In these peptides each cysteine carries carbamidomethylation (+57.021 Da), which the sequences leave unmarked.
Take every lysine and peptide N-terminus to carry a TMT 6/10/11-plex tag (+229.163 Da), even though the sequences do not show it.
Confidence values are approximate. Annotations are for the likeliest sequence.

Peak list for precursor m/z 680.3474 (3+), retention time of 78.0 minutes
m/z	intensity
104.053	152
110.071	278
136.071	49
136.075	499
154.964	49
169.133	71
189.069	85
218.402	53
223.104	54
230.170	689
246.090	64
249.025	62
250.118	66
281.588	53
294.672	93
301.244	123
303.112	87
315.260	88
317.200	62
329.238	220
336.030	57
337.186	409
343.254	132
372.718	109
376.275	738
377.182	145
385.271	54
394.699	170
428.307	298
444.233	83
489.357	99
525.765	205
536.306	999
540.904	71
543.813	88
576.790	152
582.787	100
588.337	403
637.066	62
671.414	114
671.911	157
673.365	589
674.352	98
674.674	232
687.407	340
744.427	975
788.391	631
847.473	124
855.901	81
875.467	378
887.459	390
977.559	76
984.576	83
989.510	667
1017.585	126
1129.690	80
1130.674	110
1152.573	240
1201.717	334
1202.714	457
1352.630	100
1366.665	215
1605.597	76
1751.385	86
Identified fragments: y2 = 536.306, b5 = 744.427, y1 = 376.275, tag ion = 230.170, b7 = 989.510, y4 = 788.391, y3 = 673.365, Y immonium = 136.075, y3++ = 337.186, b3 = 588.337, y5 = 887.459, b6 = 875.467, b4 = 687.407, b2 = 428.307, H immonium = 110.071, b8 = 1152.573, prec-NH3+++ = 674.674, b1 = 329.238, b10 = 1366.665, y6++ = 525.765, y4++ = 394.699, M immonium = 104.053, internal-NYV = 377.182, a6 = 847.473, a1 = 301.244, y7++ = 582.787, y9 = 1352.630, internal-GMN = 303.112, internal-GM = 189.069, y5++ = 444.233, y12++ = 855.901, internal-MN = 246.090
Hits:
- VVCVGMNYVDHCK, near certain, 99%
PTMs: only the fixed ones
Theoretical neutral mass: 2038.0204 Da
Explained intensity: 76%
Cleavages seen: 12 of 12
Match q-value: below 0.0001
Measured neutral mass: 2038.020 Da
Stretches of unproven order: none

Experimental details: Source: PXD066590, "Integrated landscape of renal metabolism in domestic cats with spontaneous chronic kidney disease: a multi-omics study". Taxonomy: Felis catus. Sample details: material: kidney medulla. Digestion of the proteins employed trypsin. Analysis was carried out on Orbitrap Fusion Lumos.